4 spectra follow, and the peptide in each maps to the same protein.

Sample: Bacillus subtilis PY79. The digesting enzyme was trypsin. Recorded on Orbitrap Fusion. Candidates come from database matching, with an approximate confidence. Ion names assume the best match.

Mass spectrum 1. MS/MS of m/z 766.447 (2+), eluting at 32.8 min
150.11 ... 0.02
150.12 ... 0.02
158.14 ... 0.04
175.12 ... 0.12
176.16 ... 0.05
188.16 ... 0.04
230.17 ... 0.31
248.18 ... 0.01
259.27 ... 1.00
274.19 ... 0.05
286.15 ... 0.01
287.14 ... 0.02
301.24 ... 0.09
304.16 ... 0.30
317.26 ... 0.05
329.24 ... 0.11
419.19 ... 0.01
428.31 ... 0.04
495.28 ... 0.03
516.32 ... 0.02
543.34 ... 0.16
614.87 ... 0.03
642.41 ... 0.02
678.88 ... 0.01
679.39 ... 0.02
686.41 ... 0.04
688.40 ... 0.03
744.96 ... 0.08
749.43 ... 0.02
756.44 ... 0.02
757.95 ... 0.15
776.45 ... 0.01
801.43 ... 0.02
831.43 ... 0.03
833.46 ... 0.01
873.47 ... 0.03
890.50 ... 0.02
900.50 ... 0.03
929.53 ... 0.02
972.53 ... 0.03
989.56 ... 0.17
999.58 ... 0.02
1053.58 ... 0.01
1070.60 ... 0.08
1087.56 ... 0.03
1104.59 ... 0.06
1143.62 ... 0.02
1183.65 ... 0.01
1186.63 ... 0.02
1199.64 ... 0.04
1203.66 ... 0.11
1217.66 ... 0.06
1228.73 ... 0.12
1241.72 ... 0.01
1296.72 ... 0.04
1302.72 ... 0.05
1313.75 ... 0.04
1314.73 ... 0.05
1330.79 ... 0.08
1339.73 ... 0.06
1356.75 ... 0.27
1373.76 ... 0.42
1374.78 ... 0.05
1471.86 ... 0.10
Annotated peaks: 175.12 y1 | 304.16 y2 | 419.19 y3 | 776.45 y4 | 890.50 y5 | 989.56 y6 | 495.28 y6++ | 1104.59 y7 | 1203.66 y8 | 329.24 b1 | 428.31 b2 | 543.34 b3 | 642.41 b4 | 756.44 b5 | 1228.73 b7 | 614.87 b7++ | 679.39 b8++ | 286.15 y2-H2O | 287.14 y2-NH3 | 873.47 y5-NH3 | 972.53 y6-NH3 | 1087.56 y7-NH3 | 1186.63 y8-NH3 | 301.24 a1 | 686.41 internal DVNK[TMT6plex] | 230.17 intact tag
Possible sequences: {"[TMT6plex]-VVDVNK[TMT6plex]DER": "secure"}

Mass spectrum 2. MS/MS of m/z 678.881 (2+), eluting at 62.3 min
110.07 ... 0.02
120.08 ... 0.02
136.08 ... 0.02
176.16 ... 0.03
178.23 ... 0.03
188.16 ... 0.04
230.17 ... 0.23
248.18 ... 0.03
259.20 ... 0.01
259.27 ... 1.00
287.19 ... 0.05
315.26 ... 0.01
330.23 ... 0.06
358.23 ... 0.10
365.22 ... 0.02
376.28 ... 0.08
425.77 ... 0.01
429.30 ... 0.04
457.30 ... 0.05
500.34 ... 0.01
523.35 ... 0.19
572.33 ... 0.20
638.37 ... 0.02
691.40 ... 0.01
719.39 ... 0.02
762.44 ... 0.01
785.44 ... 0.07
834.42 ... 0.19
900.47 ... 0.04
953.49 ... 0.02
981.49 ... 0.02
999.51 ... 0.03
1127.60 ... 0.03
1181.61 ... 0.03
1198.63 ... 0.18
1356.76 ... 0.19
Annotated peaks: 376.28 y1 | 523.35 y2 | 638.37 y3 | 785.44 y4 | 900.47 y5 | 287.19 b1 | 358.23 b2 | 457.30 b3 | 572.33 b4 | 719.39 b5 | 834.42 b6 | 981.49 b7 | 259.20 a1 | 330.23 a2 | 429.30 a3 | 691.40 a5 | 953.49 a7 | 1356.76 precursor | 120.08 immonium F | 230.17 intact tag
Possible sequences: {"[TMT6plex]-GAVDFDFK[TMT6plex]": "secure"}

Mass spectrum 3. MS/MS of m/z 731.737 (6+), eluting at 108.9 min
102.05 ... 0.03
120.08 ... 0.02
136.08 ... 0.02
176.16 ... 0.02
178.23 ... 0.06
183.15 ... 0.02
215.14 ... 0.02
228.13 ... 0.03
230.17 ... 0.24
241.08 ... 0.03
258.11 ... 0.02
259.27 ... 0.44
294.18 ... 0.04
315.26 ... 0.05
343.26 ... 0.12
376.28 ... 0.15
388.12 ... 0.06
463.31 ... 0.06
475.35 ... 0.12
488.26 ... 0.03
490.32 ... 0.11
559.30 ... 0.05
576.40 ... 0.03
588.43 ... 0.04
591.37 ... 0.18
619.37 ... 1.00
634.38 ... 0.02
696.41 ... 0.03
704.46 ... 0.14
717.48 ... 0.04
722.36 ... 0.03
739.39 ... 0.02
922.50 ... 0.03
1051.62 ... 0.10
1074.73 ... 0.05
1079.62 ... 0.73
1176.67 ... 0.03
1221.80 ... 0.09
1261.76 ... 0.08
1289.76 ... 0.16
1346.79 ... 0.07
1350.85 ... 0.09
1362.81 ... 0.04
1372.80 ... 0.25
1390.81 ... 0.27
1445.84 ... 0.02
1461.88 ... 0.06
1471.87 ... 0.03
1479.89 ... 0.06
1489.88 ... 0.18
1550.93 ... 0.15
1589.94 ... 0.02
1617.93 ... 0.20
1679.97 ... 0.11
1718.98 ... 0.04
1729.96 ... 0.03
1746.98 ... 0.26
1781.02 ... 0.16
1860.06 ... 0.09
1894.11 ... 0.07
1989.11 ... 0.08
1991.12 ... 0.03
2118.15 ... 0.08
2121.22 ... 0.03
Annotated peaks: 376.28 y1 | 475.35 y2 | 588.43 y3 | 717.48 y4 | 1074.73 y5 | 1221.80 y6 | 1350.85 y7 | 1479.89 y8 | 1550.93 y9 | 1679.97 y10 | 1781.02 y11 | 1894.11 y12 | 2121.22 y14 | 488.26 b2 | 559.30 b3 | 722.36 b4 | 1079.62 b5 | 1176.67 b6 | 1289.76 b7 | 1390.81 b8 | 1489.88 b9 | 1617.93 b10 | 1746.98 b11 | 1860.06 b12 | 1989.11 b13 | 2118.15 b14 | 1461.88 y8-H2O | 1991.12 y13-NH3 | 1372.80 b8-H2O | 1471.87 b9-H2O | 1729.96 b11-NH3 | 1051.62 a5 | 1261.76 a7 | 1362.81 a8 | 1589.94 a10 | 1718.98 a11 | 215.14 internal LT | 228.13 internal VQ | 258.11 internal QE | 634.38 internal EFK[TMT6plex] | 102.05 immonium E | 120.08 immonium F | 136.08 immonium Y | 230.17 intact tag
Possible sequences: {"[TMT6plex]-EEAYK[TMT6plex]PLTVQELEEM[Oxidation]LNITEAEEFK[TMT6plex]ELVK[TMT6plex]": "secure"}

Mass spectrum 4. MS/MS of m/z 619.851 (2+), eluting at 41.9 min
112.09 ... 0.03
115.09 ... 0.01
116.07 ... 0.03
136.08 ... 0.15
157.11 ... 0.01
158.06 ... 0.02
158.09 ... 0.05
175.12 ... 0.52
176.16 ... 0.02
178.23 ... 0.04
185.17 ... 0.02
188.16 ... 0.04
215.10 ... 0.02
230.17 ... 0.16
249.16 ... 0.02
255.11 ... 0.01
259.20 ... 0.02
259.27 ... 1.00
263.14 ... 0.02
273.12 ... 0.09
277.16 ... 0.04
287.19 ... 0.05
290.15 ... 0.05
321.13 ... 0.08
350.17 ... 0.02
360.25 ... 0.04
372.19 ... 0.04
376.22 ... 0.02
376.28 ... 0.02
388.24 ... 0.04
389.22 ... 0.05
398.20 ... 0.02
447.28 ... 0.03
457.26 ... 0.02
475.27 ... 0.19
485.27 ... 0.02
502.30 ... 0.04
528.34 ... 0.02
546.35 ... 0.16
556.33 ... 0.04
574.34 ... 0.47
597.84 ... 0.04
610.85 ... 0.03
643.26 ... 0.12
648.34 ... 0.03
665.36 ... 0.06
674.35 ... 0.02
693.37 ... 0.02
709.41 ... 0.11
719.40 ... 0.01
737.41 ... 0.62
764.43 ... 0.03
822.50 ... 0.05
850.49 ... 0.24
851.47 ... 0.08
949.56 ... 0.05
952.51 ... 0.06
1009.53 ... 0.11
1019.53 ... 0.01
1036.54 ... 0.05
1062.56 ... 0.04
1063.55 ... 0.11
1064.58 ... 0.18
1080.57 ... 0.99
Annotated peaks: 175.12 y1 | 290.15 y2 | 389.22 y3 | 502.30 y4 | 665.36 y5 | 764.43 y6 | 851.47 y7 | 952.51 y8 | 287.19 b1 | 388.24 b2 | 475.27 b3 | 574.34 b4 | 737.41 b5 | 850.49 b6 | 949.56 b7 | 1064.58 b8 | 157.11 y1-H2O | 158.09 y1-NH3 | 273.12 y2-NH3 | 372.19 y3-NH3 | 485.27 y4-NH3 | 648.34 y5-NH3 | 457.26 b3-H2O | 556.33 b4-H2O | 719.40 b5-H2O | 259.20 a1 | 360.25 a2 | 447.28 a3 | 546.35 a4 | 709.41 a5 | 822.50 a6 | 610.85 precursor-H2O++ | 215.10 internal VD | 249.16 internal YL-CO | 263.14 internal VY | 277.16 internal YL | 350.17 internal SVY | 376.22 internal VYL | 112.09 immonium R-NH3 | 136.08 immonium Y | 230.17 intact tag
Possible sequences: {"[TMT6plex]-GTSVYLVDR": "secure"}

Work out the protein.
Ribonuclease R (rnr, O32231).

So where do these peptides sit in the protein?
EEAYKPLTVQELEEMLNITEAEEFKELVK (16-44), GTSVYLVDR (308-316), GAVDFDFK (414-421), VVDVNKDER (693-701).

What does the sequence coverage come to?
They account for 55 of the protein's 779 residues (7%).